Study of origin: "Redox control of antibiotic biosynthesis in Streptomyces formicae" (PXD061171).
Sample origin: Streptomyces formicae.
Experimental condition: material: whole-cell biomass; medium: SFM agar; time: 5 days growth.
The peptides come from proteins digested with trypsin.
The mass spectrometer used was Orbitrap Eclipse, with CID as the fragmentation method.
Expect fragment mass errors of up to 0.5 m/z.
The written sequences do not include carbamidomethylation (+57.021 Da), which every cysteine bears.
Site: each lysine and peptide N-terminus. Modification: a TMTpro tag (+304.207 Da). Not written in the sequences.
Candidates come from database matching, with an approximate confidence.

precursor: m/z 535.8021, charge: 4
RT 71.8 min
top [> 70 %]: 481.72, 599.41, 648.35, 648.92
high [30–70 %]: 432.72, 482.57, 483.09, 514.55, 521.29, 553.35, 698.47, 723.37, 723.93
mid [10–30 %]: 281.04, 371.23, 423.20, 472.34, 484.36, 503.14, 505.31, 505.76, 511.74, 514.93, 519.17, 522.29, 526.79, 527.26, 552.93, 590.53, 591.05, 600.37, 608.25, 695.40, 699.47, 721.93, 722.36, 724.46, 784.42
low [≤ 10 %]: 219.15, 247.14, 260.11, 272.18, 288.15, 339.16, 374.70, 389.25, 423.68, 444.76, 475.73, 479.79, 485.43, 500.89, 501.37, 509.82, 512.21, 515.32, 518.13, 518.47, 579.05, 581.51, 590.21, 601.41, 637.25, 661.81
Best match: TDSSPLRPHFVDLVPR
Confidence: 0.99
Calculated monoisotopic mass: 2139.1761 Da
Precursor error: +1.5 ppm
Source protein: Viral protein TPX (KY5_3329c, A0A291QA24)
Residues: 509-524
Protein's organism: Streptomyces formicae
Order not shown by the fragments: T1-D2, P5-H9, P15-R16
Peak labels: 272.18: y2, 371.23: y3, 432.72: b9(3+), 481.72: b10(3+), 483.09: y12(3+) or y8-H2O(2+), 484.36: y4, 485.43: y4 M+1, 514.93: b11(3+), 521.29: b2, 522.29: b2 M+1, 553.35: b12(3+), 599.41: y5, 600.37: y5 M+1, 608.25: b3, 648.35: b9(2+), 695.40: b4, 698.47: y6, 699.47: y6 M+1, 721.93: b10(2+), 723.37: y12(2+)